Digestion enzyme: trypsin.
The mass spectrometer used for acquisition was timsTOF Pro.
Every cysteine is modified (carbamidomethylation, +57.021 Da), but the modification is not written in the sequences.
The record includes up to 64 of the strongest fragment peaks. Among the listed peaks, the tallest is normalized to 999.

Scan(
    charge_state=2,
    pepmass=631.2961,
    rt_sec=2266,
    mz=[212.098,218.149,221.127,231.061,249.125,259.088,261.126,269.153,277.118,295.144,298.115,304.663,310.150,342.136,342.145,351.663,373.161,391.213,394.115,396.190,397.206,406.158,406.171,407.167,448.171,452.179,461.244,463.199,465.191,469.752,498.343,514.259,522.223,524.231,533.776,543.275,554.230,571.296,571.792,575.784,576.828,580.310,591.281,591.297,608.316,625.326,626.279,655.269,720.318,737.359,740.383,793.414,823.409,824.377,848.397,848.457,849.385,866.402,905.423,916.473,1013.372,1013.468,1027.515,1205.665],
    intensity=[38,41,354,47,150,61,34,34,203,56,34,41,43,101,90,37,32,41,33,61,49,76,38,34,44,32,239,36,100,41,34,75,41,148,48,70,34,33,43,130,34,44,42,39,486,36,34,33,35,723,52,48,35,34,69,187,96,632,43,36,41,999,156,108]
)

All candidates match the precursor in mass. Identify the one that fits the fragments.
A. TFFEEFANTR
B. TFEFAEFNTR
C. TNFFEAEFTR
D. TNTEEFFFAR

The answer is A, TFFEEFANTR.

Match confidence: 0.99
Assigned peaks:
461.244 y4
608.316 y5 +F
304.663 y5 2+
737.359 y6 +E
866.402 y7 +E
1013.468 y8 +F
249.125 b2 +TF
396.190 b3 +F
591.281 y5-NH3
848.397 y7-H2O
849.385 y7-NH3
221.127 a2
277.118 internal FE
295.144 internal FF
406.158 internal FEE